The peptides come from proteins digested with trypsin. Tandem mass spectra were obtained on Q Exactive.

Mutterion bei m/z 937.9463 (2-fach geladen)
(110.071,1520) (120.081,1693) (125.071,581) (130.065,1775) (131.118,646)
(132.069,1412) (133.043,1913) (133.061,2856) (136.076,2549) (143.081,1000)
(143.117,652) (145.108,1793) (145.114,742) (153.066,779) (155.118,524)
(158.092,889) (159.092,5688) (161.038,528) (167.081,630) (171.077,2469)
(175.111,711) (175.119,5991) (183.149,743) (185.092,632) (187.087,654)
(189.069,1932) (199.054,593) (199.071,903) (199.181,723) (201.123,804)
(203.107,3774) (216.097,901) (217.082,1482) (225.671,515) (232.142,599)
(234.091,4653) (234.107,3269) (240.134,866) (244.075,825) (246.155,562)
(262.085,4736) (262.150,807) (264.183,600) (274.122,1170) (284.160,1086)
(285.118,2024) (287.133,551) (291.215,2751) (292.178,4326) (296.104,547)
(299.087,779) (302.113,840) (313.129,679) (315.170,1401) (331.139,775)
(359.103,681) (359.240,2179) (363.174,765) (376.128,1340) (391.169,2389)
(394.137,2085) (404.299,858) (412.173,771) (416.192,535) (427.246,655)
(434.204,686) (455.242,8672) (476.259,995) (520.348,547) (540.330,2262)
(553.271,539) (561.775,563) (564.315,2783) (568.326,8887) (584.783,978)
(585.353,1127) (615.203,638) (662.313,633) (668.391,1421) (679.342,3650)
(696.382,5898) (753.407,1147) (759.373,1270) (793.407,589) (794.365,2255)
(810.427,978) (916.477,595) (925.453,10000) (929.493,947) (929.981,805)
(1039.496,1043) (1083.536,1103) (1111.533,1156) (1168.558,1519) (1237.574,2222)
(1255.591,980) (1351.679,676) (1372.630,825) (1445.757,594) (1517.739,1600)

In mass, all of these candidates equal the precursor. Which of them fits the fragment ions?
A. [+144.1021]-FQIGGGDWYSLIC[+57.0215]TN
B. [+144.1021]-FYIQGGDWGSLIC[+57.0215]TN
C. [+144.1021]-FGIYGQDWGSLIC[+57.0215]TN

B, which is [+144.1021]-FYIQGGDWGSLIC[+57.0215]TN. Matched b and y fragment ions: 6 for A, 13 for B and 9 for C.

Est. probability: 0.99
Identified fragments: 120.081: F immonium, 133.043: C(cam) immonium, 133.061: y(1), 136.076: Y immonium, 145.108: whole tag, 159.092: W immonium, 201.123: int. SL, 216.097: y(2)-H2O, 217.082: y(2)-NH3, 234.091: int. C[+57.0215]T-CO, 234.107: y(2), 244.075: int. C[+57.0215]T-H2O, 262.085: int. C[+57.0215]T, 264.183: a(1), 274.122: int. IC[+57.0215], 292.178: b(1), 302.113: int. DW, 313.129: int. WGS-H2O, 331.139: int. WGS, 376.128: y(3)-H2O, 394.137: y(3), 427.246: a(2), 455.242: b(2), 540.330: a(3), 568.326: b(3), 668.391: a(4), 696.382: b(4), 753.407: b(5), 793.407: b(6)-NH3, 810.427: b(6), 925.453: b(7), 1083.536: a(8), 1111.533: b(8), 1168.558: b(9), 1237.574: b(10)-H2O, 1255.591: b(10)